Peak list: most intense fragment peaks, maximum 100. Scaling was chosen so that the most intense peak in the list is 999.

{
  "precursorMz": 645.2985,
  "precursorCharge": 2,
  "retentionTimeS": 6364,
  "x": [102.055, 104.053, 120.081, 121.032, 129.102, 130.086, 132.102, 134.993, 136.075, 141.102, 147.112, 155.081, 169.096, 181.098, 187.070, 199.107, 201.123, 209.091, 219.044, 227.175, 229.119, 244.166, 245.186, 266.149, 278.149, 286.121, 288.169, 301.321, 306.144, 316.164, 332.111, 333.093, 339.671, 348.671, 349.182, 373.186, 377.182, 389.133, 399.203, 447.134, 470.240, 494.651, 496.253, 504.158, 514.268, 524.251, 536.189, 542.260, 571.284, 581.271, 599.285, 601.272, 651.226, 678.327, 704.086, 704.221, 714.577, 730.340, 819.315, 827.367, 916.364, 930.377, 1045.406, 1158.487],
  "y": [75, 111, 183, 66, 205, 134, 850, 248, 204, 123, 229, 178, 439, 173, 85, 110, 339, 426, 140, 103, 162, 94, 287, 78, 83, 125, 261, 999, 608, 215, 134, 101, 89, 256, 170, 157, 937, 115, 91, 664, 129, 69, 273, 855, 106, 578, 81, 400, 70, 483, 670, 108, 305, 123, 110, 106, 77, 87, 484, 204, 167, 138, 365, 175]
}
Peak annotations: 132.102 y1, 245.186 y2, 542.260 b5, 599.285 b6, 827.367 b8, 930.377 b9, 1045.406 b10, 1158.487 b11, 227.175 y2-H2O, 730.340 y7-H2O, 209.091 b2-H2O, 306.144 b3-H2O, 377.182 b4-H2O, 524.251 b5-H2O, 581.271 b6-H2O, 678.327 b7-H2O, 102.055 a1, 199.107 a2, 571.284 a6, 141.102 internal-PA-CO, 155.081 internal-GP, 169.096 internal-PA, 201.123 internal-DL-CO, 219.044 internal-CD, 229.119 internal-DL, 266.149 internal-PPA, 286.121 internal-GPM, 316.164 internal-PAF, 332.111 internal-PMC, 373.186 internal-PAFG, 389.133 internal-GPMC, 447.134 internal-PMCD, 470.240 internal-PPAFG, 104.053 imm(M), 120.081 imm(F)
Proposed sequence: EPPAFGPMCDLL 99%
PTMs: none
Formula: C58H88N12O17S2
Calculated mass: 1288.5832 Da
Intensity explained: 62%
Species: Mus musculus
Measured neutral mass: 1288.582 Da

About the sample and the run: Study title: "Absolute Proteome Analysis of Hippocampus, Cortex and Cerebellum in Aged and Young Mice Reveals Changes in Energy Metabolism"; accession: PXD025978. Source species: Mus musculus. Sample conditions: strain: C57BL/10J; extract: SDS lysate, MED FASP LysC and trypsin digest. Digestion enzyme: trypsin. These are HCD spectra acquired on Q Exactive HF.